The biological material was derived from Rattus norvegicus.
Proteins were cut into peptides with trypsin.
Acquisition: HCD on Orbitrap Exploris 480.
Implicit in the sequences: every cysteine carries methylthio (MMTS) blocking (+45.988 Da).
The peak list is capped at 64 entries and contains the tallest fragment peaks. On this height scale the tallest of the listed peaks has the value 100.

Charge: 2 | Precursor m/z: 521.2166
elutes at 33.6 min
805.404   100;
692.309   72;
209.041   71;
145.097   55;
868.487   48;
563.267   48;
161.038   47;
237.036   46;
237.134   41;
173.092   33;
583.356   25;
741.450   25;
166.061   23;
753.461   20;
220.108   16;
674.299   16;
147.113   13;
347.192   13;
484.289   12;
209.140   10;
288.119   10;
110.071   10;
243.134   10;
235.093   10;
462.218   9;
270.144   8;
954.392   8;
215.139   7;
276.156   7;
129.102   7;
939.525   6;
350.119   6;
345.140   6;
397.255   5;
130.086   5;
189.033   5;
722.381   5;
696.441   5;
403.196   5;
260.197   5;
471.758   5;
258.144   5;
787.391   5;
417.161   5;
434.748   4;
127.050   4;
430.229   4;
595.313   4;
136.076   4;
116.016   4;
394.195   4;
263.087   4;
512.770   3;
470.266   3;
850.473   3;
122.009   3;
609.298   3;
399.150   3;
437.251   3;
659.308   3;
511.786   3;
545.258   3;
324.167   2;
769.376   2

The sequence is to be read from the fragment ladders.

Precursor m/z = 521.2166, charge = 2+, neutral mass = 1040.419 Da.

In the y series, reading runs from the C-terminus and begins at water plus a proton (19.018):
y1 147.113: +128.095 = K
y2 276.156: +129.043 = E
y3 347.192: +71.036 = A
y4 462.218: +115.026 = D
y5 563.267: +101.049 = T
y6 692.309: +129.042 = E
y8 954.392: +262.083 = a gap, perhaps C(+45.99) + L/I, or D + F, or M + M
Subtract the last y ion from the whole peptide (MH+): 87.03 = S

We read the b series from the N-terminus, starting from a proton (1.007):
b2 237.036: +236.029 = a gap, perhaps C(+45.99) + S
b3 350.119: +113.083 = L/I

From b 237.036, y 954.392 and the neutral mass: 148.99 = C(+45.99)

The assignment is SCLETDAEK, and calculation gives its mass as 1040.415 Da. The mass differences alone cannot distinguish L from I.

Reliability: 0.99
Fragment ions: {"129.102": "y1-H2O", "130.086": "y1-NH3", "147.113": "y1", "209.041": "a2", "215.139": "int(LE-CO)", "235.093": "int(CL-CO)", "237.036": "b2", "243.134": "int(LE)", "258.144": "y2-H2O", "263.087": "int(CL)", "276.156": "y2", "347.192": "y3", "350.119": "b3", "394.195": "y7-H2O++", "403.196": "y7++", "417.161": "int(ETDA)", "462.218": "y4", "545.258": "y5-H2O", "563.267": "y5", "674.299": "y6-H2O", "692.309": "y6", "787.391": "y7-H2O", "954.392": "y8"}
Probable second peptide in the scan: TADGIVSHLK/2 at m/z 520.79, with b2 173.092, y2 260.197, b3 288.119, b4 345.140, y3 397.255, y4 484.289, y5 583.356, y6 696.441, y7 753.461, y8 868.487, y9 939.525